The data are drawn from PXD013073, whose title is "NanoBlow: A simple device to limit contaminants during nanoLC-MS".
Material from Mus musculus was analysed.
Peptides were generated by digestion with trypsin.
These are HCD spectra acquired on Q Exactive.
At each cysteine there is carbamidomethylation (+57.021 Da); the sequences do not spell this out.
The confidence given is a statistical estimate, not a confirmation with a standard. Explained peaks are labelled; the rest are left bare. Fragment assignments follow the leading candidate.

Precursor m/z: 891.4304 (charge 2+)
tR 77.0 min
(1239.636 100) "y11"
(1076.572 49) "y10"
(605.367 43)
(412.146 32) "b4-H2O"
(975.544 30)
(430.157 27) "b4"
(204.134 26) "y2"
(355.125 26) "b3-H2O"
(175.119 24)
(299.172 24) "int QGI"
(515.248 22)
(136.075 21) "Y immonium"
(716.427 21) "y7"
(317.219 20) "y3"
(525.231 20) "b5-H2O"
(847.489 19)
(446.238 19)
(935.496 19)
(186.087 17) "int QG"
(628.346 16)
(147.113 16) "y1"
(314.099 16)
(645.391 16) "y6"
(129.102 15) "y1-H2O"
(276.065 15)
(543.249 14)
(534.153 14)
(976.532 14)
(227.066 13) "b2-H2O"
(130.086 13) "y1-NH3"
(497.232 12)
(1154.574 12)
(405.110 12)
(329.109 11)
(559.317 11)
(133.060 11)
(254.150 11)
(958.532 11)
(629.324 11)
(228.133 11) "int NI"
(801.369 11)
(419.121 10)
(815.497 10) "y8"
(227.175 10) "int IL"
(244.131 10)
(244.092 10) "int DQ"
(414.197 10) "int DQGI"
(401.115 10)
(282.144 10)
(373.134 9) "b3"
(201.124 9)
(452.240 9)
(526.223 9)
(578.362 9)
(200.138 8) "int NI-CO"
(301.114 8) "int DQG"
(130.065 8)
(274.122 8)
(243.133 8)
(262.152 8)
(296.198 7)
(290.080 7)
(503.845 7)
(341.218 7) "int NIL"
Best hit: EDQGIYTCVATNILGK, probable
Modified residues: only the fixed ones | Molecular formula: C76H124N20O27S | Matched intensity: 52% | Backbone bonds with an ion: 10 of 15 | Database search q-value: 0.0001 | Source protein: Neurofascin (Nfasc, Q810U3)
Probable second peptide in the scan: DCEECIQLEPTFIK (2+), giving b2 276.07, b3 405.11, b4 534.15, y5 605.37, y7 847.49, y8 975.54